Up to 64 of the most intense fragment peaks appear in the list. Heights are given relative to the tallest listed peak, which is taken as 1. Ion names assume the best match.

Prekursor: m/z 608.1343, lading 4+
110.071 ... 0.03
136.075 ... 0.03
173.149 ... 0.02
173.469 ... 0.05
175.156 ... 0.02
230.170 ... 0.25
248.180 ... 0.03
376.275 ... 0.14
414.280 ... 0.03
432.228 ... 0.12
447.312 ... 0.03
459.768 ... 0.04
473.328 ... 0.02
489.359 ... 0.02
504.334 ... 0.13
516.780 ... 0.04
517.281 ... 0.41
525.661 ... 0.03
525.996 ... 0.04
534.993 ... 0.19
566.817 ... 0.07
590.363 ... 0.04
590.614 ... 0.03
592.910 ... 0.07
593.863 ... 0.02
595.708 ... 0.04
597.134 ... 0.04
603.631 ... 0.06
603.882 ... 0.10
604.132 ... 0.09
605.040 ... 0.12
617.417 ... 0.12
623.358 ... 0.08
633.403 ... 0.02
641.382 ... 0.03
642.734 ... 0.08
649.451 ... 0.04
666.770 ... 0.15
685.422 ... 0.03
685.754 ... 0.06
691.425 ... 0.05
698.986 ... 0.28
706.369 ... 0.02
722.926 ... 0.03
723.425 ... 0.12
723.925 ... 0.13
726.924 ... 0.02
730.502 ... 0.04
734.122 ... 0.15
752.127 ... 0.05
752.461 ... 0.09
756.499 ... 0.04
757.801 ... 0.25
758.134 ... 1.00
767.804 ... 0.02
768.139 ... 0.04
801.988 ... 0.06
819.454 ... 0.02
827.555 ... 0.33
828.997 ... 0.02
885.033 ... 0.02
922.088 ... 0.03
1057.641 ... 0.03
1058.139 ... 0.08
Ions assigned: {"517.281": "b5^2+", "827.555": "y5", "698.986": "y8^2+", "230.170": "cleaved tag", "534.993": "b8^3+", "666.770": "y11^3+", "376.275": "y1", "504.334": "y2", "605.040": "b10^3+", "617.417": "y3", "432.228": "b2", "603.882": "parent-17^4+", "604.132": "parent-17^4+ isotope", "642.734": "b11^3+", "623.358": "b7^2+", "592.910": "y6^2+", "566.817": "b6^2+", "603.631": "parent-18^4+", "685.754": "b12^3+ isotope", "801.988": "b8^2+", "649.451": "y7^2+", "459.768": "b4^2+", "730.502": "y4", "756.499": "y9^2+", "685.422": "b12^3+", "414.280": "y5^2+"}
Putative peptide: (tmt)-SDK(tmt)EDVLK(tmt)PLLQK(tmt)
P(correct): 0.99
Intensity explained: 53%
Backbone bonds with an ion: 10 of 12
From protein: Beta-hexosaminidase (CTHT_0057690, G0SCL8)
Position in protein: 365-377

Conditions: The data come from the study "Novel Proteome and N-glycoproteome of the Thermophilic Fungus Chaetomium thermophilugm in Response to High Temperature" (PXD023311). The specimen is from Thermochaetoides thermophila. Sample details: strain: CGMCC 3.17990; material: mycelium; medium: CCM medium; time: 3 days growth; temperature: 30, 50 and 55 °C mixed in one TMT set; fraction: 13. The digesting enzyme was trypsin. Instrument = Q Exactive Plus; fragmentation = HCD.